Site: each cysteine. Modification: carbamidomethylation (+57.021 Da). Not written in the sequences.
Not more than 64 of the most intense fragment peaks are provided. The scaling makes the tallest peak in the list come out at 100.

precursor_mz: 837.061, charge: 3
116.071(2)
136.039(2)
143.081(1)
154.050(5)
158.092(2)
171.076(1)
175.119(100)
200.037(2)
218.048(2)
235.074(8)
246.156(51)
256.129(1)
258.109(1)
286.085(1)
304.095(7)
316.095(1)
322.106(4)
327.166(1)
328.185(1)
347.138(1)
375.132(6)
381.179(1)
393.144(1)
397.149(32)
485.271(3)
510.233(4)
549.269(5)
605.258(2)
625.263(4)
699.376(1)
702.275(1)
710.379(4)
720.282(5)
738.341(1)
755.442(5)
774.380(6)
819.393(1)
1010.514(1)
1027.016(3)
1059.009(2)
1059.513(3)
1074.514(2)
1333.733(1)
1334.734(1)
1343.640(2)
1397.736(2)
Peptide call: SM(+15.99)SAPGTAYDDPLLGKDPQPASM(+15.99)K, 90%
Monoisotopic mass: 2508.1512 Da | Share of listed intensity explained: 21% | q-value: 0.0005 | Precursor neutral mass: 2508.161 Da
Peak labels:
ion	m/z
y3	381.18
y5	549.27
y7	774.38
y10	1074.51
y13	1397.74
y13++	699.38
y20++	1059.01
b2	235.07
b3	322.11
b4	393.14
y5-CH4SO	485.27
y7-CH4SO	710.38
y20-CH4SO++	1027.02
b2-CH4SO	171.08
b3-CH4SO	258.11
b3-H2O	304.10
b4-H2O	375.13
y20++ iso1	1059.51

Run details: The digestion used trypsin. Fragmentation was carried out by HCD, with Q Exactive as the instrument.